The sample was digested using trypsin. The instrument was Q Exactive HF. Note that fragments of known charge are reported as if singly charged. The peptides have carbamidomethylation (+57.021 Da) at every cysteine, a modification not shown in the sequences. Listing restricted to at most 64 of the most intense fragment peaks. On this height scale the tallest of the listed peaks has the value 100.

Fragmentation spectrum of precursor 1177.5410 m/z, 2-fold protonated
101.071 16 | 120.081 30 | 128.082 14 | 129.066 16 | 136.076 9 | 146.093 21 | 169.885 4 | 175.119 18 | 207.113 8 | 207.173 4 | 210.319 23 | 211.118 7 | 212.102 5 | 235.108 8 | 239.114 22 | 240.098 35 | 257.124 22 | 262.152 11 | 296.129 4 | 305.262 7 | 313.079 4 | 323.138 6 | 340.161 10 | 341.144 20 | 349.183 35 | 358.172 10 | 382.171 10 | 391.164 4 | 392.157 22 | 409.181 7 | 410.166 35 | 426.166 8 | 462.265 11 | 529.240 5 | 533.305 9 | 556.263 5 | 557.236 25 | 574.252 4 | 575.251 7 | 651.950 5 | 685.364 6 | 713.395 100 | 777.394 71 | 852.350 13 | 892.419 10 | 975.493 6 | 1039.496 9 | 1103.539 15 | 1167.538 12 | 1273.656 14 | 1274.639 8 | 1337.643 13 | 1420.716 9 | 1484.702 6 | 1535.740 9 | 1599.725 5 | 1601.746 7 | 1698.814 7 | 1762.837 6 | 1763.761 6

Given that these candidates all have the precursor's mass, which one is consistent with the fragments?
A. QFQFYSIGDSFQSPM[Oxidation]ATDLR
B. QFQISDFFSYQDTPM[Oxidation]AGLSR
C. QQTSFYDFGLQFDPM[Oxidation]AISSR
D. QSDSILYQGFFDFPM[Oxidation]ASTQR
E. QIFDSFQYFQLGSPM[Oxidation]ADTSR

C; QQTSFYDFGLQFDPM[Oxidation]AISSR.

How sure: 99%
Peak labels: {"101.07": "a1", "120.08": "immonium F", "136.08": "immonium Y", "175.12": "y1", "207.11": "int(SF-CO)", "235.11": "int(SF)", "239.11": "b2-H2O", "240.10": "b2-NH3", "257.12": "b2", "262.15": "y2", "340.16": "b3-H2O", "341.14": "b3-NH3", "349.18": "y3", "358.17": "b3", "391.16": "int(QFD)", "426.17": "int(FYD)", "462.27": "y4", "533.31": "y5", "575.25": "b5-NH3", "713.40": "y7-CH4SO", "777.39": "y7", "852.35": "b7-H2O", "892.42": "y8", "975.49": "y9-CH4SO", "1039.50": "y9", "1167.54": "y10", "1273.66": "y12-CH4SO", "1337.64": "y12", "1420.72": "y13-CH4SO", "1484.70": "y13", "1535.74": "y14-CH4SO", "1599.73": "y14", "1698.81": "y15-CH4SO"}